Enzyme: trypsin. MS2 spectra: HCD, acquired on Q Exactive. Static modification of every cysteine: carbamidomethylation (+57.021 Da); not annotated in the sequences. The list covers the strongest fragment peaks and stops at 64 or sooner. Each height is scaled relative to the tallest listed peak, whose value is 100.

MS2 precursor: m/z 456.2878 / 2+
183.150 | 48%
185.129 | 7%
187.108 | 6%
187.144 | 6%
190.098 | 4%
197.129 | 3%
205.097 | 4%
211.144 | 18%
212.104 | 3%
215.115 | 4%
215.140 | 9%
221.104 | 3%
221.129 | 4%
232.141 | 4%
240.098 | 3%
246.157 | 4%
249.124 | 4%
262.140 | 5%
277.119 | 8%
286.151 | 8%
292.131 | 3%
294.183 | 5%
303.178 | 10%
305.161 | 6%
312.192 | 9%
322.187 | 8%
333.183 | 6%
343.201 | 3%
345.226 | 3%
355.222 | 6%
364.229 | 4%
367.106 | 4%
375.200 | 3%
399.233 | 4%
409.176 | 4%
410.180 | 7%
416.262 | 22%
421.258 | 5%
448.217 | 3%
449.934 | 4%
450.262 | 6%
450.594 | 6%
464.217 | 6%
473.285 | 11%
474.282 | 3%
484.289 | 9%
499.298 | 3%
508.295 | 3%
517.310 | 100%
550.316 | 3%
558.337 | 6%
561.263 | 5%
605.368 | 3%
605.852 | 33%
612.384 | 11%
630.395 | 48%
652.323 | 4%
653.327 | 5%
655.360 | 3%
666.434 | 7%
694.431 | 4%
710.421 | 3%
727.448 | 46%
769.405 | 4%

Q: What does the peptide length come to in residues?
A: The peptide is 9 residues long.

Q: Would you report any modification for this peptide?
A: No, nothing to report.

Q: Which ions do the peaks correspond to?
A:
- y5, 517.31
- y6, 630.40
- int(LP-CO), 183.15
- y7, 727.45
- y4, 416.26
- int(LP), 211.14
- y6-H2O, 612.38
- y3, 303.18
- int(PLT), 312.19
- int(LT), 215.14
- y3-NH3, 286.15
- b2, 185.13
- y7-H2O++, 355.22
- int(LT-CO), 187.14
- int(PLT-H2O), 294.18
- y2-NH3, 215.12
- y7++, 364.23
- y2, 232.14
- y4-NH3, 399.23
- int(LT-H2O), 197.13
- int(TLAG), 343.20
- y7-NH3, 710.42
- y5-H2O, 499.30

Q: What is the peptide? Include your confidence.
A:
1) ALPLTLAGR [99%]

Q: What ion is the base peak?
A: You are looking at y5 at m/z 517.310, which corresponds to the last 5 residues (TLAGR), charge 1+.

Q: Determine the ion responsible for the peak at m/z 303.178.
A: The ion observed at m/z 303.178 is y3. It represents the last 3 residues (AGR), charge 1+.